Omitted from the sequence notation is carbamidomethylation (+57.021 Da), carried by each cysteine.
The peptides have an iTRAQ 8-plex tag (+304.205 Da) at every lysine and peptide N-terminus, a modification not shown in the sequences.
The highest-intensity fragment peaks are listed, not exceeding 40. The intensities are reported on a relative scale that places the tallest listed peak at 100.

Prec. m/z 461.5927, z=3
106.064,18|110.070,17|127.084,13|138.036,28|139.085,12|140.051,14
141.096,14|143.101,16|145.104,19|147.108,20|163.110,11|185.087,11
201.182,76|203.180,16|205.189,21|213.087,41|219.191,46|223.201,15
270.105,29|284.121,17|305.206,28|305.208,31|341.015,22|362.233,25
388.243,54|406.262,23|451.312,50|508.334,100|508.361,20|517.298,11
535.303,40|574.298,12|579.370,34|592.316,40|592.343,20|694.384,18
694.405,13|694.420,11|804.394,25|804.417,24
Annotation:
451.312	y1
508.334	y2
579.370	y3
694.405	y4
406.262	b1
535.303	b2
592.316	b3
804.394	b5
574.298	b3-H2O
270.105	internal GPD
284.121	internal EGP
305.208	whole tag
Shortlist:
1. TEGPDAGK: almost certain, 99%
Modified residues: only the fixed ones; Elemental formula: C45[13C]14H99N15[15N]2O20; Error: -7.2 ppm; Intensity explained: 39%; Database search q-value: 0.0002; Source protein: Uncharacterized protein (Ahy_Scaffold1g107437, A0A444WVW5); Protein positions: 54-61

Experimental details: Sample origin: Arachis hypogaea. Experimental condition: run type: fraction series; material: shell; extract: high-pH reversed-phase peptide fraction; itraq channels: mixed treatment conditions. Peptides were generated by digestion with trypsin. The measurements were made on TripleTOF 5600.